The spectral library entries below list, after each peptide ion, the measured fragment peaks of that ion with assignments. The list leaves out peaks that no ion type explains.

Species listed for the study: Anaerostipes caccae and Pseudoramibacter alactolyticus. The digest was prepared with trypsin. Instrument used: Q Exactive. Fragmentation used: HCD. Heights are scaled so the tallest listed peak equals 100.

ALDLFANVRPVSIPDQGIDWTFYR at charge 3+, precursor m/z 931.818
* 197.13,5.8 (int. PV)
* 201.12,18.0 (int. SI)
* 213.09,15.5 (int. PD)
* 229.12,14.7 (int. LD)
* 233.16,6.6 (int. LF-CO)
* 261.16,5.4 (int. LF)
* 300.16,100.0 (b3)
* 332.20,5.3 (int. LFA)
* 338.18,6.8 (y2)
* 341.14,18.6 (int. PDQ)
* 376.19,8.1 (int. DLF)
* 385.24,19.3 (a4)
* 398.17,11.9 (int. PDQG)
* 413.24,14.3 (b4)
* 440.26,5.4 (int. RPVS)
* 447.22,16.6 (int. DLFA)
* 485.25,13.2 (y3)
* 511.25,6.4 (int. PDQGI)
* 532.31,8.8 (a5)
* 560.31,10.9 (b5)
* 584.29,6.3 (y9-H2O²⁺)
* 586.30,30.5 (y4)
* 626.28,7.4 (int. PDQGID)
* 631.35,6.5 (b6)
* 690.32,6.1 (y11-H2O²⁺)
* 690.82,5.5 (y11-NH3²⁺)
* 691.32,5.9 (y11-NH3²⁺ M+1)
* 699.33,47.7 (y11²⁺)
* 772.38,94.4 (y5)
* 844.46,5.9 (b8)
* 887.40,77.6 (y6)
* 888.96,5.9 (b17-NH3²⁺)
* 975.50,21.7 (y16²⁺)
* 1025.04,16.1 (y17²⁺)
* 1057.51,68.1 (y8)
* 1082.06,45.3 (y18²⁺)
* 1117.57,85.2 (y19²⁺)
* 1185.57,56.8 (y9)
* 1191.11,80.1 (y20²⁺)
* 1238.64,5.3 (y21-H2O²⁺)
* 1247.65,22.3 (y21²⁺)
* 1265.70,13.3 (b12-H2O)
* 1266.70,16.0 (b12-NH3)
* 1283.71,34.4 (b12)
* 1296.64,6.0 (y22-NH3²⁺)
* 1300.60,36.6 (y10)
* 1305.17,44.5 (y22²⁺)
* 1368.80,85.4 (a13)
* 1378.78,7.8 (b13-H2O)
* 1380.62,8.4 (y11-NH3)
* 1396.79,79.4 (b13)
* 1793.88,13.5 (y15)
* 1794.88,16.2 (y15 M+1)
Chance of being right: 0.99

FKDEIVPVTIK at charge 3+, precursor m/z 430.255
* 102.06,2.3 (immonium E)
* 120.08,13.4 (immonium F)
* 129.10,31.4 (y1-H2O)
* 130.09,9.1 (y1-NH3)
* 147.11,30.4 (y1)
* 169.13,26.7 (int. VP-CO)
* 187.14,13.3 (int. TI-CO)
* 197.13,30.0 (int. VP)
* 201.12,2.6 (int. VT)
* 215.14,5.1 (int. TI)
* 217.08,2.5 (int. DE-CO)
* 242.19,1.6 (y2-H2O)
* 244.13,2.4 (int. KD)
* 245.08,14.8 (int. DE)
* 259.14,1.7 (b2-NH3)
* 260.20,14.7 (y2)
* 270.18,4.1 (y5-H2O²⁺)
* 276.17,12.9 (b2)
* 279.19,25.7 (y5²⁺)
* 280.16,21.2 (int. PVT-H2O)
* 296.20,1.9 (int. VPV)
* 298.18,41.2 (int. PVT)
* 343.23,2.0 (y3-H2O)
* 358.16,15.8 (int. DEI)
* 361.24,35.9 (y3)
* 391.20,7.5 (b3)
* 411.26,6.2 (int. PVTI)
* 442.30,1.8 (y4-H2O)
* 460.31,14.2 (y4)
* 486.25,11.0 (int. KDEI)
* 492.24,2.0 (a4)
* 502.23,3.6 (b4-H2O)
* 520.24,20.6 (b4)
* 539.35,4.5 (y5-H2O)
* 557.36,100.0 (y5)
* 605.33,16.1 (a5)
* 615.31,9.7 (b5-H2O)
* 633.32,35.8 (b5)
* 656.43,3.1 (y6)
* 732.39,1.8 (b6)
Chance of being right: 0.99

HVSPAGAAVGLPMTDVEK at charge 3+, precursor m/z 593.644
* 129.10,33.1 (y1-H2O)
* 130.09,11.5 (y1-NH3)
* 143.08,4.3 (int. AA)
* 143.12,32.0 (int. AV-CO)
* 147.11,16.9 (y1)
* 171.11,11.5 (int. AV)
* 209.14,7.3 (a2)
* 228.14,5.3 (int. AVG)
* 237.14,4.8 (b2)
* 310.66,16.2 (b7²⁺)
* 346.18,20.9 (b8²⁺)
* 395.71,6.8 (b9²⁺)
* 410.20,35.4 (y7²⁺)
* 544.25,10.6 (int. PMTDV)
* 549.28,18.3 (b6)
* 571.30,7.3 (y11-H2O²⁺)
* 591.30,20.5 (y5)
* 620.32,45.7 (b7)
* 691.35,76.8 (b8)
* 722.33,21.4 (y6)
* 819.39,100.0 (y7)
* 847.44,56.0 (b10)
* 932.47,8.9 (y8)
* 989.50,36.4 (y9)
* 1088.57,9.5 (y10)
Chance of being right: 0.99